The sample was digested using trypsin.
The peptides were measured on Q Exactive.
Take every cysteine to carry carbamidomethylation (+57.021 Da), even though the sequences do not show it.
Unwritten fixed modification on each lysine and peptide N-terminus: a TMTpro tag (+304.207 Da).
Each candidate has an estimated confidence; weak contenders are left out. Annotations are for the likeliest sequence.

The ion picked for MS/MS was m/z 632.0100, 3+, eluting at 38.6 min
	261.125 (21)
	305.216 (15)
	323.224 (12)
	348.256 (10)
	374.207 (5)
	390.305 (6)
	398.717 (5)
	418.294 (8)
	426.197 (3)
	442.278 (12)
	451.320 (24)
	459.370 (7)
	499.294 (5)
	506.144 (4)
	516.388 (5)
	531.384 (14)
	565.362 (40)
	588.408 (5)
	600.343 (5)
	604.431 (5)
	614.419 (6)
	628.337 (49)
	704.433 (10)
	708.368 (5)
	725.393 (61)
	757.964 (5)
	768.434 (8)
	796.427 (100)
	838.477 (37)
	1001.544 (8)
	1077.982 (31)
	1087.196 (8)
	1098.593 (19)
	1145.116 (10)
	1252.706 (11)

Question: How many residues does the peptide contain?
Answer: The peptide is 11 residues long.

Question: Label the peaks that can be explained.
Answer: 451.320 [y1], 565.362 [y2], 838.477 [y4], 1001.544 [y5], 1098.593 [y6], 442.278 [b1], 499.294 [b2], 628.337 [b3], 725.393 [b4], 796.427 [b5], 398.717 [b5^2], 708.368 [y3-NH3], 600.343 [a3], 768.434 [a5], 261.125 [int. PY], 374.207 [int. PYL], 305.216 [cleaved tag]

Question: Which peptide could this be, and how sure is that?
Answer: {"HGEPAPYLCNK": "very high, 99%"}

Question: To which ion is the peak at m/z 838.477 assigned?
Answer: The peak at m/z 838.477 is the ion y4, which here means the last 4 residues (LCNK), charge 1+.